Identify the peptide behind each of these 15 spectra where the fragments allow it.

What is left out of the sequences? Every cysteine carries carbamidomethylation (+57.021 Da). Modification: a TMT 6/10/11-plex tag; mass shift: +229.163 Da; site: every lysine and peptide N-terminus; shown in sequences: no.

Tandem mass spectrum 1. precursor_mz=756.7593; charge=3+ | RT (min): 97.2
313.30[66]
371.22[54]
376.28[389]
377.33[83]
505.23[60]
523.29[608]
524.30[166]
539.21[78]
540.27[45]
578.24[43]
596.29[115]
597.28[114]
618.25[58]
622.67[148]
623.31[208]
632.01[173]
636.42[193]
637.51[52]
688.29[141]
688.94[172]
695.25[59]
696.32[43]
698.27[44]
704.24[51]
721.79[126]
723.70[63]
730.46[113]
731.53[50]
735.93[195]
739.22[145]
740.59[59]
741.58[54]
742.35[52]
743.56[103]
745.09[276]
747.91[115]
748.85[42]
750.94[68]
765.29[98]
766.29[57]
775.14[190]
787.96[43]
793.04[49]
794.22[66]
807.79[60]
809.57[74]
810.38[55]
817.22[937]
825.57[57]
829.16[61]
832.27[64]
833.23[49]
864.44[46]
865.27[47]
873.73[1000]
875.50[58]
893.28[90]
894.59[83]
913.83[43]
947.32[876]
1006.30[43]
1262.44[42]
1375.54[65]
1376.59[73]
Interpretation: unassigned

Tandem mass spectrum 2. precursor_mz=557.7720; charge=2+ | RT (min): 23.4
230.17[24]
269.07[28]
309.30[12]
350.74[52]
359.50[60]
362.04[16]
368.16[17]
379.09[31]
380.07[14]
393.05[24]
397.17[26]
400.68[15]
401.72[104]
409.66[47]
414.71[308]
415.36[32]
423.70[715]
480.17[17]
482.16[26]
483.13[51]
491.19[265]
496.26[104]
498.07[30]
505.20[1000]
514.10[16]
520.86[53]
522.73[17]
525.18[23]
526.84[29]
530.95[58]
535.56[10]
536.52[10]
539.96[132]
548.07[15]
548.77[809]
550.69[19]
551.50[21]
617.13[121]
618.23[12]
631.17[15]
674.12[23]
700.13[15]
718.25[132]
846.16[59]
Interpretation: YSHTQYS
Confidence: 85%
Next best: none of these (15%)
Share of listed intensity explained: 74%; Species: Mus musculus
Peak labels:
- 269.07: y2+
- 379.09: y3-H2O+
- 393.05: b1+
- 397.17: y3+
- 414.71: b5-H2O++
- 423.70: b5++
- 496.26: b6-H2O++
- 498.07: y4+
- 505.20: b6++
- 548.77: precursor-H2O++
- 617.13: b3+
- 618.23: b3+ M+1
- 718.25: b4+
- 846.16: b5+

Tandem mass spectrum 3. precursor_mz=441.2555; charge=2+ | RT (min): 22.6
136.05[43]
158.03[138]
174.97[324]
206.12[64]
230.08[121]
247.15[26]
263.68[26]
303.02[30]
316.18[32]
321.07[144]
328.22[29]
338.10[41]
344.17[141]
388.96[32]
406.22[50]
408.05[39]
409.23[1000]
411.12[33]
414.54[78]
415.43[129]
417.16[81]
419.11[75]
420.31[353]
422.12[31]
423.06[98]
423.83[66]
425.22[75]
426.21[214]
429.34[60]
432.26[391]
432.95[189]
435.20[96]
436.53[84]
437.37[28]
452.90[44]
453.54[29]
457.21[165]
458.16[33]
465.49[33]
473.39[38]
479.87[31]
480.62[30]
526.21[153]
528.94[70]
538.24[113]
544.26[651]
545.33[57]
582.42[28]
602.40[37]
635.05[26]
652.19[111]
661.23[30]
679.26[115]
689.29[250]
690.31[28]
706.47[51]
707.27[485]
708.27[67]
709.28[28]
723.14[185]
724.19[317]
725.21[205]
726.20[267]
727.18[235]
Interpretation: not identified

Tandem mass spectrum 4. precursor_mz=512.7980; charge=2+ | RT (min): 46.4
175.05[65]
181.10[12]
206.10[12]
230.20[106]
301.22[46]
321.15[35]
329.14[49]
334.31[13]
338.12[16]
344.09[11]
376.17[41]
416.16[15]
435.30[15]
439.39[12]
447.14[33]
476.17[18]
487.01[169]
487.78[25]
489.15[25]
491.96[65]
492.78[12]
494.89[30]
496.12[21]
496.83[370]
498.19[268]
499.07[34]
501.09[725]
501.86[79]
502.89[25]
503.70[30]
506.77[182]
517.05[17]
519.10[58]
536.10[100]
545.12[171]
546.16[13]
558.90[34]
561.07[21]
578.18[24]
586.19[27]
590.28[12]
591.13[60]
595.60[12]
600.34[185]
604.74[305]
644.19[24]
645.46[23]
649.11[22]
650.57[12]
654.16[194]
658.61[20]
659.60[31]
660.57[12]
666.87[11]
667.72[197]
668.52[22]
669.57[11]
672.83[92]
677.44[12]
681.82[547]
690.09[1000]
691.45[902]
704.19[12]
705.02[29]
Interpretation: no peptide assigned

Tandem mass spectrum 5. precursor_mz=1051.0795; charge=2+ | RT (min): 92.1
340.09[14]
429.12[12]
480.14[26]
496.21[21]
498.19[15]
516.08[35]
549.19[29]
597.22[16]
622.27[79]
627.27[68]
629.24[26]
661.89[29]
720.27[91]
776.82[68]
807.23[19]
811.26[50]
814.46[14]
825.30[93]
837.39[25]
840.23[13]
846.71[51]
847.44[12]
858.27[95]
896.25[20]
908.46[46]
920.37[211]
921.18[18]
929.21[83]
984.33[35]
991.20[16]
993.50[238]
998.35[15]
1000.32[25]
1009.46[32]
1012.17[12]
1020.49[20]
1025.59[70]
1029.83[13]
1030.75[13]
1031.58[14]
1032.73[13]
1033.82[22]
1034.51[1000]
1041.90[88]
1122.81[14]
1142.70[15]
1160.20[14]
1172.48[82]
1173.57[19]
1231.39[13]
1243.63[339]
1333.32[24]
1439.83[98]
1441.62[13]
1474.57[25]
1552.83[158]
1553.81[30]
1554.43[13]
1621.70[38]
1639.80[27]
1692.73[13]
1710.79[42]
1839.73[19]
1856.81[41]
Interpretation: none found

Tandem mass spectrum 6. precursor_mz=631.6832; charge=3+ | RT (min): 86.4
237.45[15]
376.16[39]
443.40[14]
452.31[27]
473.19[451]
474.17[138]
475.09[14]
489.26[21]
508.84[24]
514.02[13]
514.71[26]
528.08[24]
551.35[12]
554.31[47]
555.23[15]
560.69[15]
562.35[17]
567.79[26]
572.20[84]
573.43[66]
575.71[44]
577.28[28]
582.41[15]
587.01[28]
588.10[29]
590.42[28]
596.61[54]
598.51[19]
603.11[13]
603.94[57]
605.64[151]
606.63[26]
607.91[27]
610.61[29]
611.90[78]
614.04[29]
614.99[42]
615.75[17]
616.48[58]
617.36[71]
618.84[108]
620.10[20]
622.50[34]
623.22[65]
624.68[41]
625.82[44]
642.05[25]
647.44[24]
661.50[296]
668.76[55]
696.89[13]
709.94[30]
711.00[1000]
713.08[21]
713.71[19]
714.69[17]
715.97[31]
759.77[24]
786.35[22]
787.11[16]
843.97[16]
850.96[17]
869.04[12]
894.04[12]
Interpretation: LLQS[Phospho]PCVDVVPK
Confidence: 50%
Next best: none of these (50%)
Peak labels:
- 376.16: y1+
- 473.19: y2+
- 474.17: y2+ M+1
- 572.20: y3+
- 661.50: b9++
- 711.00: b10++
- 786.35: y5+

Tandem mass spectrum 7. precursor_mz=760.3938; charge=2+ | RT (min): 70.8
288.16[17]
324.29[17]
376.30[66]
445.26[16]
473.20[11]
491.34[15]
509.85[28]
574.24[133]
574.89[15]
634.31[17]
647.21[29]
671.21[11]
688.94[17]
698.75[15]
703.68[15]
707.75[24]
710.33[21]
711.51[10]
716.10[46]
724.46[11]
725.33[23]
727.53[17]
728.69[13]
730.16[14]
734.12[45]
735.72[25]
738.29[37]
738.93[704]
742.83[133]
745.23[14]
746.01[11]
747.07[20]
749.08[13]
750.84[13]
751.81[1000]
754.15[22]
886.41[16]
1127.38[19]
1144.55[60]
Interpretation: no reliable match

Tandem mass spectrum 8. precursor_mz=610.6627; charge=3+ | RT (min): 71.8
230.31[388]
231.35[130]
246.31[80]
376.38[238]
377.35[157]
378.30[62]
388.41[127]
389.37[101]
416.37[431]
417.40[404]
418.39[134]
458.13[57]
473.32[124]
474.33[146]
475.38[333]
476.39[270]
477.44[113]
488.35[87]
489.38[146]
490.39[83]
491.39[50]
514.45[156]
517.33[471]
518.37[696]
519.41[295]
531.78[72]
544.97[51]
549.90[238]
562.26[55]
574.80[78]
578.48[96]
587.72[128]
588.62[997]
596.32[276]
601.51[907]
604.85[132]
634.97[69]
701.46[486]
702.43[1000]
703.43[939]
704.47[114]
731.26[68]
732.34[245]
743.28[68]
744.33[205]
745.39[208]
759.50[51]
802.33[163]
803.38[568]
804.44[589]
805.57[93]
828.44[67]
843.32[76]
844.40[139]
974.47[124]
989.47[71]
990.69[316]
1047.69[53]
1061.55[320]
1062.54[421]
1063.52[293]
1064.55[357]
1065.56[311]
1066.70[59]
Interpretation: unidentified

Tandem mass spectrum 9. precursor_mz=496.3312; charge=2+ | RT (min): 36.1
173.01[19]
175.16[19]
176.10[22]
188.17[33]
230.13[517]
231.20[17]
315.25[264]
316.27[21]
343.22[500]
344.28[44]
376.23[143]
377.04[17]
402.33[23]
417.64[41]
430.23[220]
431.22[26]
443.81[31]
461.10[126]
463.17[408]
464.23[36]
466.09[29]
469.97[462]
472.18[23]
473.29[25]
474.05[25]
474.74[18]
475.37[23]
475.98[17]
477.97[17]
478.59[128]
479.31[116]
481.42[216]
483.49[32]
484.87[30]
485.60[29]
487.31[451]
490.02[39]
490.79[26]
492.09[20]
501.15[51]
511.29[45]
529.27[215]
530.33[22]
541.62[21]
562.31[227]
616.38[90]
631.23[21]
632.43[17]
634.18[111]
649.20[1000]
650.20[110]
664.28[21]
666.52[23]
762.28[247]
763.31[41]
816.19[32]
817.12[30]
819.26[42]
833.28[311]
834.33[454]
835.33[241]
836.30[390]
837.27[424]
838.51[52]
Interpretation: none found

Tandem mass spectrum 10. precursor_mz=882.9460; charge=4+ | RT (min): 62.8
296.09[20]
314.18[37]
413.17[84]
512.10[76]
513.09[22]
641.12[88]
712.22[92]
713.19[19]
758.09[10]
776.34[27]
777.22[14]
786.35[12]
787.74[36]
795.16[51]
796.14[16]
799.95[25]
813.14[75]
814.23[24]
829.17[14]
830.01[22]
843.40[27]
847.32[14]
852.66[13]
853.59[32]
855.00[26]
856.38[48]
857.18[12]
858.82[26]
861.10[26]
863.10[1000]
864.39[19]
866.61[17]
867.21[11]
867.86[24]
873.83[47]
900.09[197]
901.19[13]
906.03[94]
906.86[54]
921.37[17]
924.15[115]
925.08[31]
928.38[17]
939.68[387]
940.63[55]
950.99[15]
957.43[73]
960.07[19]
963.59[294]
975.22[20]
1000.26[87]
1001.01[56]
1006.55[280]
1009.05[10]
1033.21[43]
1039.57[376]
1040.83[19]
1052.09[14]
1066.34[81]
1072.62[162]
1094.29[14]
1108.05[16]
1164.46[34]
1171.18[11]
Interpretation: none found

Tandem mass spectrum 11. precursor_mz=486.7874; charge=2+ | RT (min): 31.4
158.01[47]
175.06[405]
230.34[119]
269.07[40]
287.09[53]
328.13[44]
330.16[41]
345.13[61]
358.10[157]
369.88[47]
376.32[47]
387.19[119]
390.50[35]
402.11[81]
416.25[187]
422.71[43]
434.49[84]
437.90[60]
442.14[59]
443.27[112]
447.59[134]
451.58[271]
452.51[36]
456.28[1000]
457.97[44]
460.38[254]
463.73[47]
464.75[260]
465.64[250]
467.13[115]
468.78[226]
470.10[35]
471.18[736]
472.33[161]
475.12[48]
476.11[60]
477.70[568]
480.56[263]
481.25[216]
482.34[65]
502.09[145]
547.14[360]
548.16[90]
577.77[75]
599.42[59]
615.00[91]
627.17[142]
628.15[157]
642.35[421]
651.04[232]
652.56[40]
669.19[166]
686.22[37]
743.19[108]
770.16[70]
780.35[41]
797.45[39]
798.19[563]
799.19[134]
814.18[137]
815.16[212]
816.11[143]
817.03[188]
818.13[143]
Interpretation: GAIPTER
Confidence: 45%
Next best: none of these (55%)
Peak labels:
- 158.01: y1-NH3+
- 175.06: y1+
- 330.16: a2+
- 358.10: b2+
- 443.27: a3+
- 471.18: b3+
- 472.33: b3+ M+1
- 477.70: precursor-H2O++
- 502.09: y4+
- 615.00: y5+
- 669.19: b5+
- 686.22: y6+
- 780.35: b6-H2O+
- 798.19: b6+
- 799.19: b6+ M+1

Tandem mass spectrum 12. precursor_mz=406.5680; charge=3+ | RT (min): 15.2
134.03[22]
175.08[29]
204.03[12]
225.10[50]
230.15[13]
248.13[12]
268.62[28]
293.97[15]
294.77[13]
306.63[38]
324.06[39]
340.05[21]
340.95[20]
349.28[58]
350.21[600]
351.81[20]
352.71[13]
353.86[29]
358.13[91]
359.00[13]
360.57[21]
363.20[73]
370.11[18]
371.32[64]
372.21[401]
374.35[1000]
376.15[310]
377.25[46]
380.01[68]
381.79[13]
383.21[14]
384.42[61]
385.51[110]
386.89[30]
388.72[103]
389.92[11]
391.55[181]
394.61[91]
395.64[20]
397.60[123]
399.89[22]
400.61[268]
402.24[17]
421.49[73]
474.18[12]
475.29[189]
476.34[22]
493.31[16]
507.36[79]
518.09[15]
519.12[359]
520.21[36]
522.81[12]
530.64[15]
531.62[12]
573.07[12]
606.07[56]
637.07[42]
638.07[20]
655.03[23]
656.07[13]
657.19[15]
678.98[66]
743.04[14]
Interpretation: SSDSHVK
Confidence: 35%
Next best: none of these (65%)
Peak labels:
- 350.21: y4++
- 358.13: y1-H2O+
- 359.00: y1-H2O+ M+1
- 372.21: b5++
- 376.15: y1+
- 377.25: y1+ M+1
- 400.61: precursor-H2O+++
- 475.29: y2+
- 476.34: y2+ M+1
- 519.12: b3+
- 520.21: b3+ M+1
- 606.07: b4+

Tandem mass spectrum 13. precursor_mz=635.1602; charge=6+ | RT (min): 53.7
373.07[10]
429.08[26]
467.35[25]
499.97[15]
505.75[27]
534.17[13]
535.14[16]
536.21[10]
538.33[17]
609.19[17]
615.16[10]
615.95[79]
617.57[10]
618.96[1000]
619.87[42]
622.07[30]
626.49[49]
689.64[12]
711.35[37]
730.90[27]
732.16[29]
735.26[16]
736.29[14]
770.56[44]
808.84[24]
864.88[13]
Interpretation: no confident match

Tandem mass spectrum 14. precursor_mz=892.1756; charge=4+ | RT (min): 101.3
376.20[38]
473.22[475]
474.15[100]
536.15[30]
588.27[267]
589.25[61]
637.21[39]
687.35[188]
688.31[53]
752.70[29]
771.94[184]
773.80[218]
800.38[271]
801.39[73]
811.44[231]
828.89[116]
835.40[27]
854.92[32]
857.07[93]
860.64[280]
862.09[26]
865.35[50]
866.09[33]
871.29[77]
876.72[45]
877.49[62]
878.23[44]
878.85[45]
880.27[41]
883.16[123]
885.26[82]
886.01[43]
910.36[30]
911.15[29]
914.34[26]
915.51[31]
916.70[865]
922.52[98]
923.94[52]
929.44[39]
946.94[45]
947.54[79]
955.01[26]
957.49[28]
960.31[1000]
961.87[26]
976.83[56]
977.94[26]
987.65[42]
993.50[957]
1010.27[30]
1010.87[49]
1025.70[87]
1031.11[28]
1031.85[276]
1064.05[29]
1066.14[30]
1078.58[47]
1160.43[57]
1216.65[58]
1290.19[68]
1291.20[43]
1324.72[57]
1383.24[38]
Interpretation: no peptide assigned

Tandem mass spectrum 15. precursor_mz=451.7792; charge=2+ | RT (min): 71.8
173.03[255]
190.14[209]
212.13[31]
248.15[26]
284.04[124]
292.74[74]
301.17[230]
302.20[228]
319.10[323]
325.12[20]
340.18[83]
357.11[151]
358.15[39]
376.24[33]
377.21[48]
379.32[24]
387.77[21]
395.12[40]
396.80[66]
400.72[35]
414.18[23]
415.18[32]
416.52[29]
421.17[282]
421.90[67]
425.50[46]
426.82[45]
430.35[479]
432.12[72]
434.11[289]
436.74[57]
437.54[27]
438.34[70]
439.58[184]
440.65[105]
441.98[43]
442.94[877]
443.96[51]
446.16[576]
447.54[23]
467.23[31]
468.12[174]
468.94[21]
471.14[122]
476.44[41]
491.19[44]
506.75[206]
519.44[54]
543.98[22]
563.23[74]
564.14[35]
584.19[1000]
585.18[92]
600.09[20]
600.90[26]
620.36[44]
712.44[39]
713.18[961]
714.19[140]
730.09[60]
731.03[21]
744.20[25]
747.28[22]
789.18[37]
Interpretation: no reliable match

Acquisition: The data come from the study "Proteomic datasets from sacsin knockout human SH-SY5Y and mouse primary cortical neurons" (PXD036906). Material from Mus musculus was analysed. Enzyme: trypsin. Note that fragmentation was by CID. Fragment masses are of low resolution, good to about 0.5 m/z.